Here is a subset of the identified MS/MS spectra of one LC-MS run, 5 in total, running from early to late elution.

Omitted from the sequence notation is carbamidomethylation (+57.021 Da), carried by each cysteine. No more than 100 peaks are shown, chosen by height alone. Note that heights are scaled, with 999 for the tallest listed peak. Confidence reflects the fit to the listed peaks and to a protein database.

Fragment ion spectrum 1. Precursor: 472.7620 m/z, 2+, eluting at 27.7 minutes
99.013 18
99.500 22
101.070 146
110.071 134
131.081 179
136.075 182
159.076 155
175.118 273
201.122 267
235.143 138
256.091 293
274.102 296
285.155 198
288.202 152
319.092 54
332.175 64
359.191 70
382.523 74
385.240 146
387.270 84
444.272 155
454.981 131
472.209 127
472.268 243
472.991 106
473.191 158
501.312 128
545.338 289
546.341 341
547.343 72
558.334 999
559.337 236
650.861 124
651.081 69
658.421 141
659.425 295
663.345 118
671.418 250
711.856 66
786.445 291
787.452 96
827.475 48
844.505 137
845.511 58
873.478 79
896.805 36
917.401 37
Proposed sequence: ASDIGNVLR [firm]
PTMs: none
Molecular formula: C39H69N13O14
Calculated monoisotopic mass: 943.5087 Da
Matched peaks:
m/z 131.08: a2
m/z 159.08: b2
m/z 175.12: y1
m/z 256.09: b3-H2O
m/z 274.10: b3
m/z 285.16: internal-IGN
m/z 288.20: y2
m/z 387.27: y3
m/z 501.31: y4
m/z 558.33: y5
m/z 559.34: y5 M+1
m/z 671.42: y6
m/z 786.45: y7
m/z 787.45: y7 M+1
m/z 873.48: y8

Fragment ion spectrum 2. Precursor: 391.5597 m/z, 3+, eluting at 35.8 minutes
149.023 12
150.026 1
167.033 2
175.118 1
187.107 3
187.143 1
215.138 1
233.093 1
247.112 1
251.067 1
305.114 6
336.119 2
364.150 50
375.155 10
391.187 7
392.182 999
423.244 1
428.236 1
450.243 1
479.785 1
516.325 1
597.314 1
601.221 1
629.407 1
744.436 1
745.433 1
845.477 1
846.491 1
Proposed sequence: DVLTDLNKVR [good]
PTMs: none
Molecular formula: C50H89N15O17
Calculated monoisotopic mass: 1171.6561 Da
Matched peaks:
m/z 175.12: y1
m/z 187.11: a2
m/z 423.24: y7(2+)
m/z 450.24: b8(2+)
m/z 479.79: y8(2+)
m/z 516.33: y4
m/z 629.41: y5
m/z 744.44: y6
m/z 745.43: y6 M+1
m/z 845.48: y7

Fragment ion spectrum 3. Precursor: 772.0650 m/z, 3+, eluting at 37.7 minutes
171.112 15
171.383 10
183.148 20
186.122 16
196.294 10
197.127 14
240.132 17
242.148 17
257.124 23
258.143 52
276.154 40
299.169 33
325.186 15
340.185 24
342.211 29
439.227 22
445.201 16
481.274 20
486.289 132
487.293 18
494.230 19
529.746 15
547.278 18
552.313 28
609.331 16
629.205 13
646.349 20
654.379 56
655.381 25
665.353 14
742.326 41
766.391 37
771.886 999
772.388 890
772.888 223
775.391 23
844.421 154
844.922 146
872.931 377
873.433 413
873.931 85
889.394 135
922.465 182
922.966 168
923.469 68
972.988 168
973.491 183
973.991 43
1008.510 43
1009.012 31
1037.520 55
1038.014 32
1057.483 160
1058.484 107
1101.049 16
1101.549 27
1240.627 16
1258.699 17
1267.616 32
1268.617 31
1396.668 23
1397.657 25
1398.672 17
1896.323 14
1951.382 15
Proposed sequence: LGAGATVGPGSLVMRGDEVPSSTR [good]
PTMs: none
Molecular formula: C96H164N30O34S
Calculated monoisotopic mass: 2313.1747 Da
Matched peaks:
m/z 171.11: b2
m/z 197.13: internal-VP
m/z 240.13: internal-TVG-H2O
m/z 242.15: b3
m/z 257.12: internal-GAGA
m/z 258.14: internal-TVG
m/z 299.17: b4
m/z 547.28: y5
m/z 552.31: b7-H2O
m/z 609.33: b8-H2O
m/z 646.35: y6
m/z 766.39: p-NH3(3+)
m/z 775.39: y7
m/z 844.42: y16(2+)
m/z 844.92: y16(2+) M+1
m/z 872.93: y17(2+)
m/z 873.43: y17(2+) M+1
m/z 873.93: y17(2+) M+2
m/z 922.47: y18(2+)
m/z 922.97: y18(2+) M+1
m/z 923.47: y18(2+) M+2
m/z 972.99: y19(2+)
m/z 973.49: y19(2+) M+1
m/z 973.99: y19(2+) M+2
m/z 1008.51: y20(2+)
m/z 1009.01: y20(2+) M+1
m/z 1101.05: y23(2+)
m/z 1101.55: y23(2+) M+1

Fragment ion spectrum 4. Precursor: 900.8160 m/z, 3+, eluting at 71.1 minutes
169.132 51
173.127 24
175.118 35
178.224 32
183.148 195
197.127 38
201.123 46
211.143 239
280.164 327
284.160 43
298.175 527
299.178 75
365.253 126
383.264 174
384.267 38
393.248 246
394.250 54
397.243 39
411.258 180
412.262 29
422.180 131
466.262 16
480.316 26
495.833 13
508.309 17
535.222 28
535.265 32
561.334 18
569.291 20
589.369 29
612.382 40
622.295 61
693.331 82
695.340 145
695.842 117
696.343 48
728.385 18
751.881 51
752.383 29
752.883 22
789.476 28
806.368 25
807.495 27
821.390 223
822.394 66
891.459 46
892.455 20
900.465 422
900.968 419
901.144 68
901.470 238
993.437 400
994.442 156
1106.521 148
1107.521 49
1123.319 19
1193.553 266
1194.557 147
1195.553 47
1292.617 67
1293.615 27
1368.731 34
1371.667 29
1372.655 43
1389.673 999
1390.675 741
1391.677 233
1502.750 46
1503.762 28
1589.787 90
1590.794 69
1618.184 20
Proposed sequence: (pyro)-QATHNITGLVLNSPFFDLHGPGILR [good]
PTMs: cyclisation to pyroglutamate on the N-terminus
Molecular formula: C124H190N34O34
Calculated monoisotopic mass: 2699.4184 Da
Matched peaks:
m/z 175.12: y1
m/z 535.22: b5
m/z 612.38: y6
m/z 728.39: y13(2+)
m/z 806.37: b8
m/z 1368.73: y12

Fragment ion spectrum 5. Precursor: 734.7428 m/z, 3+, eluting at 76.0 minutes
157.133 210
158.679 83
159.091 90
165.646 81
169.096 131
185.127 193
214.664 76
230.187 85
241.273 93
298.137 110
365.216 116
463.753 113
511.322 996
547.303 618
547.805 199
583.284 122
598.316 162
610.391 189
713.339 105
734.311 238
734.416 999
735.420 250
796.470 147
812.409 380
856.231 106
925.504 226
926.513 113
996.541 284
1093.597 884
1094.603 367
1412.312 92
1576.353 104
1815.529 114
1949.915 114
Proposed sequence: ALVDAGADVIALPAEWVPGPLK [good]
PTMs: none
Molecular formula: C103H164N24O29
Calculated monoisotopic mass: 2201.2096 Da
Matched peaks:
m/z 157.13: a2
m/z 159.09: W immonium
m/z 169.10: internal-PA
m/z 185.13: b2
m/z 298.14: internal-PAE
m/z 365.22: internal-PGPL
m/z 511.32: y5
m/z 547.30: y10(2+)
m/z 547.81: y10(2+) M+1
m/z 583.28: internal-PAEWV
m/z 598.32: b7
m/z 610.39: y6
m/z 713.34: b8
m/z 796.47: y7
m/z 812.41: b9
m/z 925.50: b10
m/z 926.51: b10 M+1
m/z 996.54: b11
m/z 1093.60: y10
m/z 1094.60: y10 M+1

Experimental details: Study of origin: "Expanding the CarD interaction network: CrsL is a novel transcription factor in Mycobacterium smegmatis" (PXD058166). Derived from Mycolicibacterium smegmatis. Experimental condition: material: cells; genotype: ApeB-FLAG; treatment: anhydrotetracycline induction; dose: 10 ng/mL anhydrotetracycline; time: stationary phase (24 h); medium: Middlebrook 7H9 with 0.2% glycerol and 0.05% Tween 80; extract: anti-FLAG immunoprecipitation eluate. Digestion was done with trypsin. The instrument was Orbitrap Fusion Lumos, and the fragmentation method was HCD.